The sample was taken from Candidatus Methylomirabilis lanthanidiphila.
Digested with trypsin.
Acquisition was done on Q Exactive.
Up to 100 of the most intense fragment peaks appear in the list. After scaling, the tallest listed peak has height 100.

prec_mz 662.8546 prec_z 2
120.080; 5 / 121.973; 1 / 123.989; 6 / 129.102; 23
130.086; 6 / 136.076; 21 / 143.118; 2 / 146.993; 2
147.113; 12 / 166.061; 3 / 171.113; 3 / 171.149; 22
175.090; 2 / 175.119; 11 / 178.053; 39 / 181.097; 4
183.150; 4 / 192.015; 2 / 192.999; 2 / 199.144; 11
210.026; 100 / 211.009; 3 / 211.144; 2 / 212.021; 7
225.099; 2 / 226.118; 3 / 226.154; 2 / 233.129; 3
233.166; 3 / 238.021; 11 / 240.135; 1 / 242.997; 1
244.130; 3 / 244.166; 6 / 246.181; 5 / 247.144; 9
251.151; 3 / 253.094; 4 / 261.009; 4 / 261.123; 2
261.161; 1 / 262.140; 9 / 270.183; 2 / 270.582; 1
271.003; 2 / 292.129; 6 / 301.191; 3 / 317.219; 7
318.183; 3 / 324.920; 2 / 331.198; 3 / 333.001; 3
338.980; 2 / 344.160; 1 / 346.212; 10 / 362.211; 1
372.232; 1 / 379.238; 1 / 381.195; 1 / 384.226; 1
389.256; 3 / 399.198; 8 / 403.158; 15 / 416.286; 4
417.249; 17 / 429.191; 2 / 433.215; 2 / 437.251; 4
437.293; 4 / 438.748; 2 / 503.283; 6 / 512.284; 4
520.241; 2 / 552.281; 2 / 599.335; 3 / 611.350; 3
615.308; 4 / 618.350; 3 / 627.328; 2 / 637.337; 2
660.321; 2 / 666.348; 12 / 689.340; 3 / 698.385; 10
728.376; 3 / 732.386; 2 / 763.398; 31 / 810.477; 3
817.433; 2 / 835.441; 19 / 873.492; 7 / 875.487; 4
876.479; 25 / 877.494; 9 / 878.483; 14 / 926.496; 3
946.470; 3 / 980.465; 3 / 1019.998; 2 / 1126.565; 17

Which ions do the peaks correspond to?
y1 +K 147.113, y2 +D 262.140, y3 +H 399.198, y4 +L 512.284, y5 +V 611.350, y6 +S 698.385, y7 +H 835.441, y9 +YQ 1126.565, b2 +VV 199.144, b3 +Y 362.211, b5 +QH 627.328, b8 +SVL 926.496, y1-H2O 129.102, y1-NH3 130.086, y2-H2O 244.130, y3-H2O 381.195, y7-H2O 817.433, y8-NH3 946.470, a2 171.149, a5 599.335, int YQH 429.191, int HSVL 437.251, imm. Y 136.076

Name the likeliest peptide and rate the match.
VVYQHSVLHDK
Certainty: 99%